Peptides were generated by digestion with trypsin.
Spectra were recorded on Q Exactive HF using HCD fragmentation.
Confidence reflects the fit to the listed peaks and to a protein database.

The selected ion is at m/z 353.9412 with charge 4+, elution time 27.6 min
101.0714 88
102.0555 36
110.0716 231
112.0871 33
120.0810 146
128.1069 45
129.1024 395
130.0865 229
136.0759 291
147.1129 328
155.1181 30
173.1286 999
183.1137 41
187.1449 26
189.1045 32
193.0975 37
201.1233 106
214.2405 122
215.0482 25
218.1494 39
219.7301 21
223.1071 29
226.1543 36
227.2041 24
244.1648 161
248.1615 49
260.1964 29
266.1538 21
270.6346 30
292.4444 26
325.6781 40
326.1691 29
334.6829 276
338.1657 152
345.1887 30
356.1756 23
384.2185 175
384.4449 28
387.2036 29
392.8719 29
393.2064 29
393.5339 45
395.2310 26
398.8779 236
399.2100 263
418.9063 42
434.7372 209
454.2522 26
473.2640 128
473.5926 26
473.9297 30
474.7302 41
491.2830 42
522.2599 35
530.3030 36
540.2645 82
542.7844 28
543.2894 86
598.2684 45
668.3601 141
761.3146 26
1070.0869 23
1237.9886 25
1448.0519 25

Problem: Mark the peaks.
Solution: 101.0714 is imm(Q); 110.0716 is imm(H); 112.0871 is imm(R-NH3); 129.1024 is y1-H2O; 130.0865 is y1-NH3; 147.1129 is y1; 173.1286 is a2; 183.1137 is b2-H2O; 201.1233 is b2; 266.1538 is y5 2+; 326.1691 is y6-NH3 2+; 334.6829 is y6 2+; 384.2185 is y7 2+; 434.7372 is y8 2+; 491.2830 is y9 2+; 542.7844 is y10 2+; 668.3601 is y6

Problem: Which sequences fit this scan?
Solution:
- SIQCLTVHRNGGK - 99%

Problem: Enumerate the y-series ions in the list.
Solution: y1, y5, y6, y7, y8, y9 and y10.

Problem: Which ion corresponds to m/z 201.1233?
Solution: m/z 201.1233 is b2: the first 2 residues (SI), charge 1+.